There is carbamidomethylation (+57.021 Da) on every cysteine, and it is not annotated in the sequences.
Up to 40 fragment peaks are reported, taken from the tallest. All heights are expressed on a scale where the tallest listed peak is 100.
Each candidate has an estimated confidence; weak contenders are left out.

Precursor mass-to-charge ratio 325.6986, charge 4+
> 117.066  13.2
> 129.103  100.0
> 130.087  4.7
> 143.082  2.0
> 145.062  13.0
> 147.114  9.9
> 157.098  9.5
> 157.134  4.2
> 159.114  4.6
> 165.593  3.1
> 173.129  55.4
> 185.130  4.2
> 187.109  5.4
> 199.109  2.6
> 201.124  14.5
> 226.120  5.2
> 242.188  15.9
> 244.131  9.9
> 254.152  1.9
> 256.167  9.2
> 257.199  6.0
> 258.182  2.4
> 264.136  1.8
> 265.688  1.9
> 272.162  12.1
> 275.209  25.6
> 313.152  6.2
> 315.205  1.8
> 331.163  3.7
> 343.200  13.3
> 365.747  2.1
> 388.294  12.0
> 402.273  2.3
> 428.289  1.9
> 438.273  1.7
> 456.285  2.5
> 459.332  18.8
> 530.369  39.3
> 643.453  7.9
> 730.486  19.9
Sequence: ERNGLSLAALKK (99%)
Mods: none; Formula: C56H102N18O17; Theoretical neutral mass: 1298.7670 Da; Explained intensity: 61%; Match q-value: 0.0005; Protein: Histone H1.5 (H1-5, P16401); Position in protein: 56-67; Neutral mass: 1298.765 Da
Fragment assignments:
y1-H2O: 129.103
y1-NH3: 130.087
y1: 147.114
internal-SLA-H2O: 254.152
internal-LAA: 256.167
y2-H2O: 257.199
y2-NH3: 258.182
y5 2+: 265.688
internal-SLA: 272.162
y2: 275.209
internal-SLAA: 343.200
y7 2+: 365.747
y3: 388.294
y4: 459.332
y5: 530.369
y6: 643.453
y7: 730.486

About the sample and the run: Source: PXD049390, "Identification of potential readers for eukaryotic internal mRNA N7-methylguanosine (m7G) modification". Origin (species): Homo sapiens. Recorded for this sample: strain: HepG2; material: cell lysate; extract: biotinylated RNA probe streptavidin pull-down; fraction: gel band 06. Proteolysis: trypsin. Acquisition was done on Orbitrap Fusion Lumos.